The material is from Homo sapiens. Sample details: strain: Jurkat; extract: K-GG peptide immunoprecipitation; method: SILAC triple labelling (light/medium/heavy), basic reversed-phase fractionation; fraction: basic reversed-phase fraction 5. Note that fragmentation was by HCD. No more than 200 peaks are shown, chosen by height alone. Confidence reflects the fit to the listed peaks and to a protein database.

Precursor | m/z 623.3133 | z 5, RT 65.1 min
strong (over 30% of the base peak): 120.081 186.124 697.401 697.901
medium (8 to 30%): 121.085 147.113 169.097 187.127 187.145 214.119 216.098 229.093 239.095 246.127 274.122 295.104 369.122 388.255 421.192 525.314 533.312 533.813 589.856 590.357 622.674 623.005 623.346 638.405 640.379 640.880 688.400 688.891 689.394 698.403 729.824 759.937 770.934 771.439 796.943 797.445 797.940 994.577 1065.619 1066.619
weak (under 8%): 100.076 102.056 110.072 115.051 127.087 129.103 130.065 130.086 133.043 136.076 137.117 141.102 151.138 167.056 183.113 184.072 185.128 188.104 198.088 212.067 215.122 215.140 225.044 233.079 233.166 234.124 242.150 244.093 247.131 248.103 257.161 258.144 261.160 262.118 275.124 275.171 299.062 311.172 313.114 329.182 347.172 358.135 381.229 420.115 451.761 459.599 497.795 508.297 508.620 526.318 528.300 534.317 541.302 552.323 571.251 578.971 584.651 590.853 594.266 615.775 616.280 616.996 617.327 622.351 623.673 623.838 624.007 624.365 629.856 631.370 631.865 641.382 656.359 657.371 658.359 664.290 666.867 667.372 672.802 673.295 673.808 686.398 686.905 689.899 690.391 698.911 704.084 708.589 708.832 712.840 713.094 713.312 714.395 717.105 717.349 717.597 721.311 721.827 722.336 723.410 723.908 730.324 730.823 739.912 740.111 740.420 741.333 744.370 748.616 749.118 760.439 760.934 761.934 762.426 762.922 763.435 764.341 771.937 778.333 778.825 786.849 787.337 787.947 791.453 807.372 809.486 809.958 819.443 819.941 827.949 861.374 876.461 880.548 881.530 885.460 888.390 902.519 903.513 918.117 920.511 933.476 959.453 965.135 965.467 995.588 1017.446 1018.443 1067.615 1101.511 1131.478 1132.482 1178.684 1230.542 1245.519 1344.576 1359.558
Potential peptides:
- NVNNEVHFFENNNFNTIAN(deam)KLHLQKI	65%
- NVNNEVHFFENNNFN(deam)TIANKLHLQKI	15%
These differ only in where the modification sits.
Measured neutral mass: 3111.530 Da
Interpreted peaks for the first candidate: 102.056 = imm. E, 110.072 = imm. H, 120.081 = imm. F, 121.085 = imm. F isotope, 185.128 = int. IA, 186.124 = a2, 187.127 = a2 isotope, 187.145 = int. TI-CO, 188.104 = int. NT-CO, 198.088 = int. NT-H2O, 214.119 = b2, 215.122 = b2 isotope, 215.140 = int. TI, 216.098 = int. NT, 229.093 = int. NN, 234.124 = int. NF-CO, 242.150 = int. LQ, 244.093 = int. NE, 257.161 = int. QK, 262.118 = int. NF, 311.172 = int. NTI-H2O, 329.182 = int. NTI, 358.135 = int. NNE, 388.255 = y3, 552.323 = y14+++, 571.251 = b5, 589.856 = y10++, 590.357 = y10++ isotope, 590.853 = y10++ 2nd isotope, 615.775 = b10++, 616.280 = b10++ isotope, 638.405 = y5, 640.379 = y11++, 640.880 = y11++ isotope, 641.382 = y11++ 2nd isotope, 664.290 = b11-NH3++, 672.802 = b11++, 688.400 = y12-H2O++, 688.891 = y12-NH3++, 689.394 = y12-NH3++ isotope, 689.899 = y12-NH3++ 2nd isotope, 697.401 = y12++, 697.901 = y12++ isotope, 698.403 = y12++ 2nd isotope, 698.911 = y12++ 3rd isotope, 721.311 = b12-NH3++, 729.824 = b12++, 730.324 = b12++ isotope, 730.823 = b12++ 2nd isotope, 761.934 = y13-H2O++, 762.426 = y13-NH3++, 762.922 = y13-NH3++ isotope, 770.934 = y13++, 771.439 = y13++ isotope, 771.937 = y13++ 2nd isotope, 778.333 = b13-NH3++, 786.849 = b13++, 807.372 = b7, 819.443 = y14-NH3++, 819.941 = y14-NH3++ isotope, 876.461 = y15-NH3++, 1101.511 = b9, 1230.542 = b10, 1344.576 = b11